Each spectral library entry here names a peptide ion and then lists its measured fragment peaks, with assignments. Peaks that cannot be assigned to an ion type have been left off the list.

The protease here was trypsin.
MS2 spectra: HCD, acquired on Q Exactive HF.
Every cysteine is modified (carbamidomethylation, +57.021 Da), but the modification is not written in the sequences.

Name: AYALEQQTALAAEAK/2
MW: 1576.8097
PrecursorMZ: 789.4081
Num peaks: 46
157.134 13 AL-CO internal
185.129 12 AL internal
200.139 2 y2-H2O
201.087 2 AE internal
207.113 39 a2
215.138 3 LE-CO internal
218.150 17 y2
235.108 68 b2
240.098 6 EQ-H2O internal
243.134 9 LE internal
257.124 4 QQ internal
258.108 3 EQ internal
272.124 3 AAE internal
306.145 100 b3
314.170 8 ALE internal
329.182 7 y3-H2O
347.192 11 y3
348.191 4 YAL internal
371.192 4 LEQ internal
385.207 5 LAAE internal
418.230 23 y4
442.228 3 ALEQ internal
477.233 2 YALE internal
489.267 27 y5
506.776 6 y10-H2O 2+
520.276 4 a5
548.269 6 b5
571.788 2 y11-NH3 2+
602.351 19 y6
628.332 2 y12-NH3 2+
636.843 2 y12 2+
673.388 18 y7
676.332 2 b6
774.436 40 y8
804.389 3 b7
884.475 4 y9-H2O
885.469 10 y9-NH3
902.495 31 y9
976.472 2 b9
1013.533 19 y10-NH3
1030.553 43 y10
1141.583 7 y11-H2O
1142.577 7 b11-H2O
1159.595 48 y11
1272.680 17 y12
1343.718 11 y13
Posterior probability: 0.90

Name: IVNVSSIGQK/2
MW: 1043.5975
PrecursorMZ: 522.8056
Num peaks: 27
185.165 81 a2
186.124 11 VN-CO internal
201.124 1 SI internal
213.160 30 b2
214.119 12 VN internal
257.160 1 y2-H2O
258.145 2 y2-NH3
275.172 3 y2
313.187 2 VNV internal
315.167 1 y3-NH3
327.203 20 b3
332.193 16 y3
388.183 1 NVSS internal
398.277 3 a4
426.272 3 b4
445.277 5 y4
466.259 1 y9 2+
514.294 1 precursor-NH3 2+
532.310 11 y5
601.330 1 y6-H2O
619.342 46 y6
718.410 21 y7
814.436 2 y8-H2O
815.425 9 y8-NH3
832.453 100 y8
914.497 3 y9-NH3
931.521 18 y9
Posterior probability: 0.99